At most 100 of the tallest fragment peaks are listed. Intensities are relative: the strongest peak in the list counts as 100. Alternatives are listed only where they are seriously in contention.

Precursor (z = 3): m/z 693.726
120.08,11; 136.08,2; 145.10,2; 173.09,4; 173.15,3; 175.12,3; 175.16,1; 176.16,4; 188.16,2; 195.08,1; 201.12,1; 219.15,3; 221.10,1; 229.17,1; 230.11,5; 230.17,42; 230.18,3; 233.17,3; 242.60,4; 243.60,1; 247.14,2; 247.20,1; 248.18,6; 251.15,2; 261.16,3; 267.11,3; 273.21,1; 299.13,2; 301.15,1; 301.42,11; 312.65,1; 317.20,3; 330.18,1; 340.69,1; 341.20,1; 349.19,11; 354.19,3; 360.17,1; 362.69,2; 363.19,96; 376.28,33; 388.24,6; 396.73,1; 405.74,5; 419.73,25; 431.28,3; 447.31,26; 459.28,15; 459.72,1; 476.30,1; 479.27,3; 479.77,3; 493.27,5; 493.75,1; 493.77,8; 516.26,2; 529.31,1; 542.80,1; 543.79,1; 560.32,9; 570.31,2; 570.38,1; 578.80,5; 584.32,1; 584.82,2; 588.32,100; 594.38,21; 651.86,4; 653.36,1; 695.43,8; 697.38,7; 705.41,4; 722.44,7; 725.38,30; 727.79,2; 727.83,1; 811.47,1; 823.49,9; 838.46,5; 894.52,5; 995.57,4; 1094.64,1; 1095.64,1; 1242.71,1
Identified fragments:
376.28 → y1
447.31 → y2
594.38 → y3
722.44 → y4
823.49 → y5
894.52 → y6
995.57 → y7
1094.64 → y8
317.20 → b1
388.24 → b2
459.28 → b3
588.32 → b4
725.38 → b5
363.19 → b5²⁺
838.46 → b6
419.73 → b6²⁺
493.27 → b7²⁺
542.80 → b8²⁺
705.41 → y4-NH3
570.31 → b4-H2O
354.19 → b5-H2O²⁺
584.32 → b9-H2O²⁺
431.28 → a3
560.32 → a4
697.38 → a5
145.10 → int(TA-CO)
173.09 → int(TA)
201.12 → int(VT)
219.15 → int(FV-CO)
230.11 → int(TQ)
233.17 → int(LF-CO)
247.14 → int(FV)
251.15 → int(HL)
261.16 → int(LF)
267.11 → int(EH)
301.15 → int(ATQ)
120.08 → imm F
230.17 → tag ion
1095.64 → y8 M+1
Hits:
* [TMT6plex]-SAAEHLFVTATQFAK[TMT6plex], probability 99%
Modifications: a TMT 6/10/11-plex tag on the N-terminus and a TMT 6/10/11-plex tag on K15; Molecular formula: C90[13C]8H153N21[15N]2O26; Theoretical neutral mass: 2078.1566 Da; Share of listed intensity explained: 81%; Backbone bonds with an ion: 14 of 14; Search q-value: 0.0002; Protein: Rho guanine nucleotide exchange factor 12 (Arhgef12, Q8R4H2); Position in protein: 1203-1217; Taxon: Mus musculus; Observed mass: 2078.156 Da

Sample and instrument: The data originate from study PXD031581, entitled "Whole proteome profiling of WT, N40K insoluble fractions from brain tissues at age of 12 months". Biological source: Mus musculus. The sample: run type: fraction series; material: hippocampus; time: 12 months of age; extract: RIPA-insoluble fraction (8 M urea, 2% SDS); tmt mix: wild type and N40K transgenic; fraction: 28. Proteolysis was carried out with trypsin. Instrument used: Q Exactive HF. Fragmentation used: HCD.